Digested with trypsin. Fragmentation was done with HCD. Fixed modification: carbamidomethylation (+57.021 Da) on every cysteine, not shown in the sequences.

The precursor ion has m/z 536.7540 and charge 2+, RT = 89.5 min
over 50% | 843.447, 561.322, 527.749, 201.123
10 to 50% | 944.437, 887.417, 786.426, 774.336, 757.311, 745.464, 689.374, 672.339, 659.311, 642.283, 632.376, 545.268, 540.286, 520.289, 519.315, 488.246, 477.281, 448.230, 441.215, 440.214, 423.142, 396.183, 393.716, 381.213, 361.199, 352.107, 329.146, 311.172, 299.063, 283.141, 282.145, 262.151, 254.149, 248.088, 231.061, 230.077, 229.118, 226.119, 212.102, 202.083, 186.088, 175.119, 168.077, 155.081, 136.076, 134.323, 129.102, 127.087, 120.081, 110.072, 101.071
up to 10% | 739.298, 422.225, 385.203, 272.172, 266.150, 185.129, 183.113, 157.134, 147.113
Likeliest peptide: QGLDNGPESR
Confidence: secure
Other candidates: nothing close
PTMs: none | Molecular formula: C42H69N15O18 | Calculated monoisotopic mass: 1071.4945 Da | Cleavages seen: 8 of 9 | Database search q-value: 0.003 | Neutral mass: 1071.493 Da | Peptide ends: one end was not made by the enzyme
Ions assigned: 527.749 is parent-H2O^2, 659.311 is y6, 545.268 is y5, 262.151 is y2, 774.336 is y7, 175.119 is y1, 101.071 is a1, 488.246 is y4, 887.417 is y8, 944.437 is y9, 757.311 is y7-NH3, 186.088 is b2, 168.077 is b2-H2O, 642.283 is y6-NH3, 282.145 is b3-NH3